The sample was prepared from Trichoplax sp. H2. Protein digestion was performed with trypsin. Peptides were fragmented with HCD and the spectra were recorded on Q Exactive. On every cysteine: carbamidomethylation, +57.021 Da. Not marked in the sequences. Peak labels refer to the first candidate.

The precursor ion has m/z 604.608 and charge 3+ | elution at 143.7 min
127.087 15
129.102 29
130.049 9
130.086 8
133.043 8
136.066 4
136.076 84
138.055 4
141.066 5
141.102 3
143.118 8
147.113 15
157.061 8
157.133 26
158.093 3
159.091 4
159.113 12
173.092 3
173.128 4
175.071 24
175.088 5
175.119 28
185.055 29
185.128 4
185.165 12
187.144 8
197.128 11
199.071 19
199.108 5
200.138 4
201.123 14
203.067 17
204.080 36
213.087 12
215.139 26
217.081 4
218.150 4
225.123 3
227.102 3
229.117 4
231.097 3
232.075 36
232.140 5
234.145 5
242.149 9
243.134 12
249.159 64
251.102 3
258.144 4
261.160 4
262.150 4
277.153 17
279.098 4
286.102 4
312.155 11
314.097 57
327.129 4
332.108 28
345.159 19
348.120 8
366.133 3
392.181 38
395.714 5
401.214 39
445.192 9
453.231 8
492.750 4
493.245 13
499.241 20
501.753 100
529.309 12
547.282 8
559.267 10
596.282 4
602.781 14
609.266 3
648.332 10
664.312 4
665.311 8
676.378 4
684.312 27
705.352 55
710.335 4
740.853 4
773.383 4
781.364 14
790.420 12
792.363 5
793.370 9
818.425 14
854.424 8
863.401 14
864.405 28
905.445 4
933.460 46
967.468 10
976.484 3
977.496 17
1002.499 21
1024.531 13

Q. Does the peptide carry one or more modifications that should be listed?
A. No modification to report.

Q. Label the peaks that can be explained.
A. 175.119 = y1 +R, 401.214 = y3 +PE, 529.309 = y4 +K, 676.378 = y5 +F, 790.420 = y6 +N, 395.714 = y6++, 905.445 = y7 +D, 453.231 = y7++, 1002.499 = y8 +P, 501.753 = y8++, 559.267 = y9++ +D, 602.781 = y10++ +S, 684.312 = y11++ +Y, 740.853 = y12++ +L, 203.067 = b2 +DS, 332.108 = b3 +E, 445.192 = b4 +L, 158.093 = y1-NH3, 492.750 = y8-H2O++, 493.245 = y8-NH3++, 185.055 = b2-H2O, 314.097 = b3-H2O, 175.071 = a2, 327.129 = PDN internal, 136.076 = Y immonium

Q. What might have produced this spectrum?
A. DSELYSDPDNFKPER (prob. 0.99)
Likely interfering peptide: LYDIGTSVEGR, 2+, precursor 605.31. Ions: 232.140 = y2, 277.153 = b2, 392.181 = b3, 547.282 = y5, 648.332 = y6, 705.352 = y7, 933.460 = y9